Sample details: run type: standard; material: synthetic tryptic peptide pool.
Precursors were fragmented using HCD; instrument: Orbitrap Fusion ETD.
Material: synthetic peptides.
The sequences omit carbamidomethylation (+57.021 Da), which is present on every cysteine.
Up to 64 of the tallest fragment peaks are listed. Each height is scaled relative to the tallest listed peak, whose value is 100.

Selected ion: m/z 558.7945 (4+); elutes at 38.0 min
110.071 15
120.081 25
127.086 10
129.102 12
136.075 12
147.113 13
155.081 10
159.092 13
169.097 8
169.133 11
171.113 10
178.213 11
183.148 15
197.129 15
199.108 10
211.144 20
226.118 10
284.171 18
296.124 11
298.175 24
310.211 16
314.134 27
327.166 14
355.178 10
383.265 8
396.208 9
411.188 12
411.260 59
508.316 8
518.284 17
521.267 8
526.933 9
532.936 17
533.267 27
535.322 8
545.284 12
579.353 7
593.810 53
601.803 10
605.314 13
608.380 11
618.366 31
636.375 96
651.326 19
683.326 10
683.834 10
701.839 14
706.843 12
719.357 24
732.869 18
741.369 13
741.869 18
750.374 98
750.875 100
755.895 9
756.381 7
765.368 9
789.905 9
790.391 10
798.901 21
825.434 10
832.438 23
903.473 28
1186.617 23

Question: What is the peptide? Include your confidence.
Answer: PVLPAGPPTTDPWALNSPHHK (almost certain)

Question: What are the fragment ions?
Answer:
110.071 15 Imm-H
120.081 25 none
127.086 10 none
129.102 12 y1-H2O
136.075 12 none
147.113 13 y1
155.081 10 none
159.092 13 Imm-W
169.097 8 none
169.133 11 a2
171.113 10 none
178.213 11 none
183.148 15 none
197.129 15 b2
199.108 10 none
211.144 20 none
226.118 10 internal PAG
284.171 18 y2
296.124 11 internal TDP-H2O
298.175 24 none
310.211 16 b3
314.134 27 internal TDP
327.166 14 none
355.178 10 internal PWA
383.265 8 none
396.208 9 y10+++
411.188 12 none
411.260 59 none
508.316 8 none
518.284 17 y4
521.267 8 internal PAGPPT
526.933 9 none
532.936 17 none
533.267 27 none
535.322 8 b6
545.284 12 y9++
579.353 7 none
593.810 53 y10++
601.803 10 none
605.314 13 y5
608.380 11 none
618.366 31 none
636.375 96 none
651.326 19 y11++
683.326 10 none
683.834 10 none
701.839 14 y12++
706.843 12 none
719.357 24 y6
732.869 18 none
741.369 13 none
741.869 18 none
750.374 98 none
750.875 100 none
755.895 9 none
756.381 7 none
765.368 9 none
789.905 9 none
790.391 10 none
798.901 21 none
825.434 10 none
832.438 23 y7
903.473 28 y8
1186.617 23 y10

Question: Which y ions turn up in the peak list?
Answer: y1, y2, y4, y5, y6, y7, y8, y9, y10, y11 and y12.

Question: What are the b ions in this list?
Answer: b2, b3 and b6.